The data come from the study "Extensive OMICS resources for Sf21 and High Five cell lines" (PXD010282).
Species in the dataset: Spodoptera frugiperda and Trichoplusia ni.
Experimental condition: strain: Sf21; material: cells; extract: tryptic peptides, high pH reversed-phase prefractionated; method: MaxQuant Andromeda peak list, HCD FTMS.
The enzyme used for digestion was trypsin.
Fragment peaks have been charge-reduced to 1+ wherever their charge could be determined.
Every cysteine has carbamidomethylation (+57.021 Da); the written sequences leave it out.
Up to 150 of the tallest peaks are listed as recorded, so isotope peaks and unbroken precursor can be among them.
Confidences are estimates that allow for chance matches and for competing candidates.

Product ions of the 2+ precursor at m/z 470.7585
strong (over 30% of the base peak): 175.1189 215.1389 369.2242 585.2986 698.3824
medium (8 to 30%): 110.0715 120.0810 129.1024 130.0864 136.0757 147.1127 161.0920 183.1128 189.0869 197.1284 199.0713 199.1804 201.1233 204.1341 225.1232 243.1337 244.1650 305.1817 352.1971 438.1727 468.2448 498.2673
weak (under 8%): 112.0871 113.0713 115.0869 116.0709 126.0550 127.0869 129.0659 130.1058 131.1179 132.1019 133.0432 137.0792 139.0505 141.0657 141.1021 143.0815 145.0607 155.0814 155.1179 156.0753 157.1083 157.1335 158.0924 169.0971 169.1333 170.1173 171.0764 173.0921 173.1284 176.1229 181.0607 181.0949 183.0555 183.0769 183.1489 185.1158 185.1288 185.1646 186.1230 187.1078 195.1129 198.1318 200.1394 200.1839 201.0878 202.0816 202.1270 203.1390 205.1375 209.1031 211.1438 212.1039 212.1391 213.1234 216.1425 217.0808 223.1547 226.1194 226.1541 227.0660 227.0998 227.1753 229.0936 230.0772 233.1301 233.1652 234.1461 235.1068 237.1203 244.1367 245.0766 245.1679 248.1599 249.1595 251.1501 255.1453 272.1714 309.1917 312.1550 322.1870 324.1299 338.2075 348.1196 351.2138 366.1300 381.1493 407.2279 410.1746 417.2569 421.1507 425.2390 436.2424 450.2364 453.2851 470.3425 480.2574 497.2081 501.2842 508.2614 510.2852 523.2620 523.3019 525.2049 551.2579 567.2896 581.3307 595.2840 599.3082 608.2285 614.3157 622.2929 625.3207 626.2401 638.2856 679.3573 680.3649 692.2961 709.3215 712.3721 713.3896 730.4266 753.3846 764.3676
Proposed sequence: ELLSEPPR [very high]
Molecular formula: C41H69N11O14
Calculated monoisotopic mass: 939.5025 Da
Precursor mass error: -0.1 ppm
Cleavages seen: 6 of 7
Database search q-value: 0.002
Observed mass: 939.502 Da
Labelled peaks: 369.2242 [y3], 215.1389 [a2], 585.2986 [y5], 698.3824 [y6], 175.1189 [y1], 243.1337 [b2], 352.1971 [y3-17], 199.1804 [LL-28 internal], 498.2673 [y4], 189.0869 [SE-28 internal], 225.1232 [b2-18], 199.0713 [SE-18 internal], 183.1128 [LS-18 internal], 201.1233 [LS internal], 272.1714 [y2], 173.1284 [LS-28 internal], 217.0808 [SE internal], 216.1425 [a2 13C], 255.1453 [y2-17], 351.2138 [y3-18], 227.1753 [LL internal], 425.2390 [b4-18], 338.2075 [b3-18], 567.2896 [y5-18], 480.2574 [y4-18], 200.1839 [LL-28 internal 13C], 158.0924 [y1-17], 244.1367 [b2 13C], 112.0871 [imm(R-17)], 176.1229 [y1 13C], 157.1083 [y1-18], 202.1270 [LS internal 13C], 195.1129 [PP internal]